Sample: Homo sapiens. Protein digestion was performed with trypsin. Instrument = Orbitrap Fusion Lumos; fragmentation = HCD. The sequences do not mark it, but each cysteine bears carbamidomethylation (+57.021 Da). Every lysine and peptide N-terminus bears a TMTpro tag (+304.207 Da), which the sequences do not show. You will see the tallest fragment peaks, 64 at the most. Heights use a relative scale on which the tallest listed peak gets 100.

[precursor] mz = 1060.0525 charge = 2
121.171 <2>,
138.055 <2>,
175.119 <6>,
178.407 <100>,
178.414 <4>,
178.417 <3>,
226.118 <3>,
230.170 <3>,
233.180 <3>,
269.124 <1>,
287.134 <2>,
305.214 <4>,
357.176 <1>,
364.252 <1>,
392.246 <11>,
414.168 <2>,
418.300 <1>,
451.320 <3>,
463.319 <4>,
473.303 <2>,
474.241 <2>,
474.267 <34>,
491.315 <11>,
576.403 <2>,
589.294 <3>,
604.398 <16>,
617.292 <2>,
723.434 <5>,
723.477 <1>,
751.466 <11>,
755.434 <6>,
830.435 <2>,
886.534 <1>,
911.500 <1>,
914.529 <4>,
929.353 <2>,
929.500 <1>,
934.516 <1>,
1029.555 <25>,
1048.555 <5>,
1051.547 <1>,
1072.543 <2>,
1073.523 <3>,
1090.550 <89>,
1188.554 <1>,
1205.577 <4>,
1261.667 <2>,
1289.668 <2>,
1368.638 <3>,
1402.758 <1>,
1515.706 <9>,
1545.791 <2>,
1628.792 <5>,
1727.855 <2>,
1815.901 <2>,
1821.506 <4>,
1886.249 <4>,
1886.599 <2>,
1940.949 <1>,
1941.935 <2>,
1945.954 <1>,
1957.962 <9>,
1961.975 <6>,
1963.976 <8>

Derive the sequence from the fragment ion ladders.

Neutral mass 2118.090 Da (precursor m/z 1060.0525, 2+).

In the y series, reading runs from the C-terminus and begins at water plus a proton (19.018):
y1 175.119: +156.101 = R
y? 474.267: +299.148 = tentatively L/I + W, order unknown
y? 589.294: +115.027 = D
y? 830.435: +241.141 = tentatively L/I + Q, order unknown
y? 1090.550: +260.115 = tentatively L/I + M(+15.99), or P + Y, order unknown
y? 1205.577: +115.027 = D
y? 1368.638: +163.061 = Y
y? 1515.706: +147.068 = F
y? 1628.792: +113.086 = L/I
y? 1727.855: +99.063 = V
Gap from the last y ion to MH+: 391.24 = S with the terminal +304.21

b series (read from the N-terminus; start 1.007, a proton):
b1 392.246: +391.239 = S with the terminal +304.21
b2 491.315: +99.069 = V
b3 604.398: +113.083 = L/I
b4 751.466: +147.068 = F
b5 914.529: +163.063 = Y
b6 1029.555: +115.026 = D
b8 1289.668: +260.113 = tentatively L/I + M(+15.99), or P + Y, order unknown
b9 1402.758: +113.090 = L/I

Across the two ladders, b 1402.758 to the complement of y 589.294: 128.05 = Q

So far the sequence reads SVLFYD(260.113 Da)LQD(299.148 Da)R, with masses in place of the unread parts. Mass does not tell L from I, so L stands for either.

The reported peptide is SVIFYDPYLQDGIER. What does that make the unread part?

PY accounts for the 260.113 gap (calc. 260.116).
GIE accounts for the 299.148 gap (calc. 299.148).
Whole peptide: calculated 2118.096 Da, measured 2118.090.

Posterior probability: 99%
Fragment annotation: {"1090.550": "y9+", "474.267": "y4+", "1029.555": "b6+", "604.398": "b3+", "491.315": "b2+", "392.246": "b1+", "751.466": "b4+", "1515.706": "y12+", "175.119": "y1+", "1628.792": "y13+", "1205.577": "y10+", "463.319": "a2+", "305.214": "intact tag", "914.529": "b5+", "1368.638": "y11+", "589.294": "y5+", "1073.523": "y9-NH3+", "1727.855": "y14+", "1072.543": "y9-H2O+", "617.292": "PYLQD internal", "473.303": "b2-H2O+", "576.403": "a3+", "1289.668": "b8+", "287.134": "y2-NH3+", "830.435": "y7+", "1051.547": "p-NH3++", "886.534": "a5+", "1188.554": "y10-NH3+", "364.252": "a1+", "1402.758": "b9+", "357.176": "LQD internal"}